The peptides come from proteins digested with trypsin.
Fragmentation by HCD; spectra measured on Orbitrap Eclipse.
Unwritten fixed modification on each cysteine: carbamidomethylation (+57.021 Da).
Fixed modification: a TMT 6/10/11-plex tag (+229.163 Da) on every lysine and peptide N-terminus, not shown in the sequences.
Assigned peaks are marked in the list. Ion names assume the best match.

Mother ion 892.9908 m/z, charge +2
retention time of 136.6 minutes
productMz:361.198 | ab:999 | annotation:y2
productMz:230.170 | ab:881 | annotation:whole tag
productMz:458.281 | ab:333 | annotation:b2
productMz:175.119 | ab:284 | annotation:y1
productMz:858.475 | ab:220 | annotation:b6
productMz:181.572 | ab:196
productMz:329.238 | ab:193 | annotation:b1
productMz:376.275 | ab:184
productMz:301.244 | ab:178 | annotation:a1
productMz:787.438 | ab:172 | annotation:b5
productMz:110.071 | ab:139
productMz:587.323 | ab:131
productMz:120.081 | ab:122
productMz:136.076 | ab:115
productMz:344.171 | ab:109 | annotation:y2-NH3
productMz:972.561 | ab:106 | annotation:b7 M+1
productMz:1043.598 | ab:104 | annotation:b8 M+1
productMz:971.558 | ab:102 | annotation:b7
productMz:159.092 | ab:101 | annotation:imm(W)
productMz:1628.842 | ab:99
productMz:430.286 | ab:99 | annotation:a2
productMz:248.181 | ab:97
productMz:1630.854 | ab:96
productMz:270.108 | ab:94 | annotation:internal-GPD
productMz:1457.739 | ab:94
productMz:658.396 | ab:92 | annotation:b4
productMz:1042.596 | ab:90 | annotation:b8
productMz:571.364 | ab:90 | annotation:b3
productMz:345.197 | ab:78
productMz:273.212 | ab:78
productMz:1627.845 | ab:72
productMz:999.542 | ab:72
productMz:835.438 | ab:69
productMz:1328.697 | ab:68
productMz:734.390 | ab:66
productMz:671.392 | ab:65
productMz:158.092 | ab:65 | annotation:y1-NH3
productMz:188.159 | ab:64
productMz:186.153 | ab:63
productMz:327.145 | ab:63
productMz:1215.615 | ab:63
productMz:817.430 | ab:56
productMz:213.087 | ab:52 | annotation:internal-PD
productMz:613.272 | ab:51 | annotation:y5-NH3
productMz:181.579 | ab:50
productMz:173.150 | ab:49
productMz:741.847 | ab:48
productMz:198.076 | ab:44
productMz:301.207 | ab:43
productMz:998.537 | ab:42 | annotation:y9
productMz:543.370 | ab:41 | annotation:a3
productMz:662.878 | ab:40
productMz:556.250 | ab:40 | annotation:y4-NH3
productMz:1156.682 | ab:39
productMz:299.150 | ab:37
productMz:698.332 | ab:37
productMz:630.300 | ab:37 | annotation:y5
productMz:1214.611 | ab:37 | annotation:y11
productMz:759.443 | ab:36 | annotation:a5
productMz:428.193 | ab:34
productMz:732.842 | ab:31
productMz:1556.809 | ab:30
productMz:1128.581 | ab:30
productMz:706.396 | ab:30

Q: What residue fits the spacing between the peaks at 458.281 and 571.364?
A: Delta = 113.083; match: leucine or isoleucine (L/I) (residue mass 113.084).

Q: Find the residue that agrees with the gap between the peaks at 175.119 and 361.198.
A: Difference 186.079, in line with tryptophan (W) (residue mass 186.079).

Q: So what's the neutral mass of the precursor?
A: From (m/z − 1.00728) × 2 we get 1783.967 Da.

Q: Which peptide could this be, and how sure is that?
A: VELSEALALGPDWR (0.99)

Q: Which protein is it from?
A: U8 snoRNA-decapping enzyme (Nudt16, Q6P3D0), residues 7 to 20.